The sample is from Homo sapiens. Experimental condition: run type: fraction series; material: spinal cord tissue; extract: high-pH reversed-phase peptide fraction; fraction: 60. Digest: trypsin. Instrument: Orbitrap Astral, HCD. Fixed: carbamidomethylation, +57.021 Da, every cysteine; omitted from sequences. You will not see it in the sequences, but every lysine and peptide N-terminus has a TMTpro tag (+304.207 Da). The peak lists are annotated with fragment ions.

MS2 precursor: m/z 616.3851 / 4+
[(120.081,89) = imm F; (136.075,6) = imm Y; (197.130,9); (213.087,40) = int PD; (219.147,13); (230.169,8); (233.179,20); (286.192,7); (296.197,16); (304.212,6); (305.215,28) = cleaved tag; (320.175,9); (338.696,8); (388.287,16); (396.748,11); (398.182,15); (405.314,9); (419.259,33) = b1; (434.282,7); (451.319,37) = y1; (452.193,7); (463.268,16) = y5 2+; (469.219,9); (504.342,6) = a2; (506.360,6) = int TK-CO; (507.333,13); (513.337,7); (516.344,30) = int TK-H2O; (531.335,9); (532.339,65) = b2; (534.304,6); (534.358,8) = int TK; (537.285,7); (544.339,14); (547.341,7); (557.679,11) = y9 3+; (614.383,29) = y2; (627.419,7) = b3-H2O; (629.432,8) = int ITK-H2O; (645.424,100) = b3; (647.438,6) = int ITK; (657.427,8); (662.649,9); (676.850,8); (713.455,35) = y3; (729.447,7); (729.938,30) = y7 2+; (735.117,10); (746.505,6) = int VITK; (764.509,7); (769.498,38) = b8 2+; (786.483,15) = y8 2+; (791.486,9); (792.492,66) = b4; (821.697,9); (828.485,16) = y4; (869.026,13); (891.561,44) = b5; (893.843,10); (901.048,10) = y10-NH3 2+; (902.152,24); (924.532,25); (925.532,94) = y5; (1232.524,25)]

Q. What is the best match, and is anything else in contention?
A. NILFVITKPDVYK
Chance of being right: 99%
Other candidates: nothing close

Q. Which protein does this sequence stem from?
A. Nascent polypeptide-associated complex subunit alpha (NACA, Q13765), residues 101 to 113; the same sequence is also encoded elsewhere (other genes: 1).

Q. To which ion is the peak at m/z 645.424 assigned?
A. m/z 645.424: b3, the first 3 residues (NIL), charge 1+.